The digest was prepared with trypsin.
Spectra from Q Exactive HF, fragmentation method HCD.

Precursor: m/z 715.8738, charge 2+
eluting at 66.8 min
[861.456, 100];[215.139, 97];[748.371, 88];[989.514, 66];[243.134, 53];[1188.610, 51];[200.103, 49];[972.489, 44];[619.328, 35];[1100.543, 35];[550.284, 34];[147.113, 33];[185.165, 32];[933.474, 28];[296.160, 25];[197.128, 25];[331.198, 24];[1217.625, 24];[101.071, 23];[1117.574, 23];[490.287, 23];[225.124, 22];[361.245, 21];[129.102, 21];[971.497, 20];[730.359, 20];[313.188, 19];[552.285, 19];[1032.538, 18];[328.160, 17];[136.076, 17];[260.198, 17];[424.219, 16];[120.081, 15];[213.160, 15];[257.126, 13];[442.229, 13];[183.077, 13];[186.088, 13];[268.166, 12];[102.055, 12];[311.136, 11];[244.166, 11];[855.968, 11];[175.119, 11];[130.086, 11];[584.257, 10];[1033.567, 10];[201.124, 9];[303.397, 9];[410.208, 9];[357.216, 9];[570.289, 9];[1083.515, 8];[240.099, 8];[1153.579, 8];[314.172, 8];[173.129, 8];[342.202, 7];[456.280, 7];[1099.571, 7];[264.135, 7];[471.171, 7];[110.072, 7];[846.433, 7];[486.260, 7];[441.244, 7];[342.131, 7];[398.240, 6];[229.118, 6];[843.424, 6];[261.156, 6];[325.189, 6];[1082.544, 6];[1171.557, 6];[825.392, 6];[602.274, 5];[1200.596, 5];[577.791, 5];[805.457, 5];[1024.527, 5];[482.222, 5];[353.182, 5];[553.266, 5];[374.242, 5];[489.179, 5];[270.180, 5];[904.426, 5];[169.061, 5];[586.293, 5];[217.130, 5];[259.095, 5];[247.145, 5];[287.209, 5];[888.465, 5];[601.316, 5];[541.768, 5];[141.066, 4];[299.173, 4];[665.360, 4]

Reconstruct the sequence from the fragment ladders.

A precursor at m/z 715.8738 with charge 2+ means a neutral mass of 1429.733 Da.

y series, C-terminal residue first, counted from water plus a proton (19.018):
y1 147.113: +128.095 = K
y2 260.198: +113.085 = L/I
y3 361.245: +101.047 = T
y4 490.287: +129.042 = E
y5 619.328: +129.041 = E
y6 748.371: +129.043 = E
y7 861.456: +113.085 = L/I
y8 989.514: +128.058 = Q
y9 1117.574: +128.060 = Q
y10 1188.610: +71.036 = A
Delta mass, final y ion to intact peptide (MH+): 242.13 = maybe E + L/I, or K + N; order not shown

b series read N-terminus first; origin at a proton (1.007):
b2 243.134: +242.127 = maybe E + L/I, or K + N; order not shown
b3 314.172: +71.038 = A
b4 442.229: +128.057 = Q
b5 570.289: +128.060 = Q
b 1171.557: +601.268 = an unassigned stretch
Remaining mass between the last b ion and MH+ - H2O: 241.17 = maybe K + L/I; order not shown

These singly charged ions give only part of the sequence: <gap 242.127>AQQLEEETLK. Leu and Ile weigh the same, so both are written L.

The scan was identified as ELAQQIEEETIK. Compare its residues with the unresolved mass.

EL accounts for the 242.127 gap (calc. 242.127).
The peptide's calculated mass is 1429.730 Da.

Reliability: very high
Matched peaks: {"101.071": "imm Q", "102.055": "a1", "129.102": "y1-H2O", "130.086": "y1-NH3", "147.113": "y1", "200.103": "int. AQ", "215.139": "a2", "225.124": "b2-H2O", "243.134": "b2", "257.126": "int. QQ", "259.095": "int. EE", "260.198": "y2", "296.160": "b3-H2O", "313.188": "int. LAQ", "314.172": "b3", "328.160": "int. AQQ", "361.245": "y3", "424.219": "b4-H2O", "441.244": "int. LAQQ", "442.229": "b4", "486.260": "y8-H2O++", "490.287": "y4", "550.284": "y9-H2O++", "553.266": "b5-NH3", "570.289": "b5", "586.293": "y10-NH3++", "601.316": "y5-H2O", "619.328": "y5", "665.360": "b6-H2O", "730.359": "y6-H2O", "748.371": "y6", "861.456": "y7", "971.497": "y8-H2O", "972.489": "y8-NH3", "989.514": "y8", "1099.571": "y9-H2O", "1100.543": "y9-NH3", "1117.574": "y9", "1171.557": "b10", "1188.610": "y10"}